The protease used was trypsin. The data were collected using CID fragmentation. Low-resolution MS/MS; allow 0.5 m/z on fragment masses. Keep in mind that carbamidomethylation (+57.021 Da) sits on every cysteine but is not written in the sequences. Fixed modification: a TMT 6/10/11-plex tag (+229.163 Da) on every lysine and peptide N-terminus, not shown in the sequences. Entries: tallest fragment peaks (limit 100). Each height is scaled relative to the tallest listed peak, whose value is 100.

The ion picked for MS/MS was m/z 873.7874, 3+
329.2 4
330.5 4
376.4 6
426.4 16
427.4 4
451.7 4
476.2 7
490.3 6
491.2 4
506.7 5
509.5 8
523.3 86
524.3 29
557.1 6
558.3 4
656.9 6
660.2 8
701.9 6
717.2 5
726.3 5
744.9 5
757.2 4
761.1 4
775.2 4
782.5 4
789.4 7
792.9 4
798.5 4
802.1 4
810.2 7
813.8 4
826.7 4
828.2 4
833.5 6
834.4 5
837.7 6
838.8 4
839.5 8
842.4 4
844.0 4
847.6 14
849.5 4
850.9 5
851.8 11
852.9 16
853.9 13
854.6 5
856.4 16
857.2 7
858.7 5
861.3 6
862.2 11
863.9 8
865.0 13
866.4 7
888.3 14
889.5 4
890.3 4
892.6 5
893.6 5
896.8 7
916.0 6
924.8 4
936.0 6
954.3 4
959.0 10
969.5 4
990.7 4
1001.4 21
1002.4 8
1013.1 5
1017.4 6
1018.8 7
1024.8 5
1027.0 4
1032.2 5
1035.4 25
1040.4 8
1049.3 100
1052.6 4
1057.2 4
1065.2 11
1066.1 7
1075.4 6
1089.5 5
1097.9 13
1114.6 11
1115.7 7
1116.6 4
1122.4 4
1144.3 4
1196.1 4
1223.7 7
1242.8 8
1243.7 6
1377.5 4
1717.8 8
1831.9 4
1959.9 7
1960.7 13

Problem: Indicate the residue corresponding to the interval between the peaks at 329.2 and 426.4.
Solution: Here the gap is 97.2, a match for proline (P) with its residue mass of 97.1.

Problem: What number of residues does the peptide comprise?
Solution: The peptide is 20 residues long.

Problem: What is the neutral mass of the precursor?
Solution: 2618.340 Da. Working: subtract the proton mass 1.00728 from the m/z, then multiply by 3.

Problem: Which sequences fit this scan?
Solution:
- LVDW(+31.99)IILQCAEDIEHPPPGR, fairly confident

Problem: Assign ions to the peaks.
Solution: {"b15++": 1049.3, "y5": 523.3, "y5 13C": 524.3, "b6": 1001.4, "y4": 426.4, "b5": 888.3, "b16++": 1097.9, "b7": 1114.6, "y6": 660.2, "b8": 1242.8, "y9++": 509.5, "b15-H2O++ or b15-NH3++": 1040.4, "b12": 1717.8, "b6 13C": 1002.4, "b7 13C": 1115.7, "b14": 1959.9, "y15++": 866.4, "y7": 789.4, "b8 13C": 1243.7, "y9": 1017.4, "b13++": 916.0, "y17++": 1032.2, "y18++": 1089.5, "y12": 1377.5, "y4 13C": 427.4, "y3": 329.2}

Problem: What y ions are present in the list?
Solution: y3, y4, y5, y6, y7, y9, y12, y15, y17 and y18.

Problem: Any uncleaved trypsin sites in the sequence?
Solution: There are none.

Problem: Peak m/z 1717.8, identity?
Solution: m/z 1717.8 corresponds to b12, i.e. the first 12 residues (LVDWIILQCAED), charge 1+.

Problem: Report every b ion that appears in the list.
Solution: b5, b6, b7, b8, b12, b13, b14, b15 and b16.